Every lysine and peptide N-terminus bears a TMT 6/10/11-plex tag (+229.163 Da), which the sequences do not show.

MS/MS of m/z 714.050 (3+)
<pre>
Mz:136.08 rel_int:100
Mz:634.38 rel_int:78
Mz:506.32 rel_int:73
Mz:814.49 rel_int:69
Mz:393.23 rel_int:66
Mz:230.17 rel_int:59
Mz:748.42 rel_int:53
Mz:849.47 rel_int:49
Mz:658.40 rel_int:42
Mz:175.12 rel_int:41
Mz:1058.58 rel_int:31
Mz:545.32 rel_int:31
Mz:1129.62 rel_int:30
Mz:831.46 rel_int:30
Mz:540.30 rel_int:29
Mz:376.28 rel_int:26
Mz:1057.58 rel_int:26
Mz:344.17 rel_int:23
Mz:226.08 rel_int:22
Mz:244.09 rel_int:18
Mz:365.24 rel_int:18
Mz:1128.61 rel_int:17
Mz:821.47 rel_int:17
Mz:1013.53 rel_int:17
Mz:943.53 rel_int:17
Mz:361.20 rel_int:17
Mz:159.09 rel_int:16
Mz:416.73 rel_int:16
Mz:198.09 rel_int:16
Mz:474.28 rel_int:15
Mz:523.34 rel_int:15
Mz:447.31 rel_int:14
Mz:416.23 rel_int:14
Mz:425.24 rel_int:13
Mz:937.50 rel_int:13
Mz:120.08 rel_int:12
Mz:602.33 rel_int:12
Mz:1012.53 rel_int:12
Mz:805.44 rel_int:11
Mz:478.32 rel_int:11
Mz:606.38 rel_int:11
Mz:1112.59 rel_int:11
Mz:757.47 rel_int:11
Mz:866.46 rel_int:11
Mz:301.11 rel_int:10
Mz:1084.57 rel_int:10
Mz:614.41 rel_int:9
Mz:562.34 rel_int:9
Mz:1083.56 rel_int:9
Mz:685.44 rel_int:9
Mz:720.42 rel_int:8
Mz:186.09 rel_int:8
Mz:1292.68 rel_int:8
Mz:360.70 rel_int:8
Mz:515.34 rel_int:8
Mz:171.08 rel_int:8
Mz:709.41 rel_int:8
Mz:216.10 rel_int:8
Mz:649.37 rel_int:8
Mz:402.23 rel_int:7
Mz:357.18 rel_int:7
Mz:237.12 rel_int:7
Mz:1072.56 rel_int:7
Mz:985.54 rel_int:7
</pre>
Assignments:
imm Y: 136.08
imm W: 159.09
y1+: 175.12
internal AN: 186.09
internal NT-H2O: 198.09
internal NT: 216.10
internal NE-H2O: 226.08
intact tag: 230.17
internal NE: 244.09
internal NEG: 301.11
y2-NH3+: 344.17
y2+: 361.20
a1+: 365.24
b1+: 393.23
y3+: 474.28
a2+: 478.32
b2+: 506.32
y4+: 545.32
a3+: 606.38
b3+: 634.38
y5+: 658.40
a4+: 720.42
b4+: 748.42
y6+: 757.47
y7+: 814.49
a5+: 821.47
b5-H2O+: 831.46
b5+: 849.47
y8+: 943.53
b6+: 1012.53
y9+: 1057.58
y9+ M+1: 1058.58
b7+: 1083.56
b7+ M+1: 1084.57
y10+: 1128.61
Matches:
1. YLQNTYANEGVLALWR, 0.99
Molecular formula: C96[13C]4H151N24[15N]O27
Theoretical neutral mass: 2139.1316 Da
Cleavages seen: 15 of 15
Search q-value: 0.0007
Protein's organism: Drosophila melanogaster
Residues the ladder does not order: none

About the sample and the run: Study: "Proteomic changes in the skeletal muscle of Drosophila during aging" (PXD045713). Sampled organism(s): Drosophila melanogaster. For digestion, trypsin was used. The fragmentation method was HCD, and the measurements were made on Orbitrap Fusion.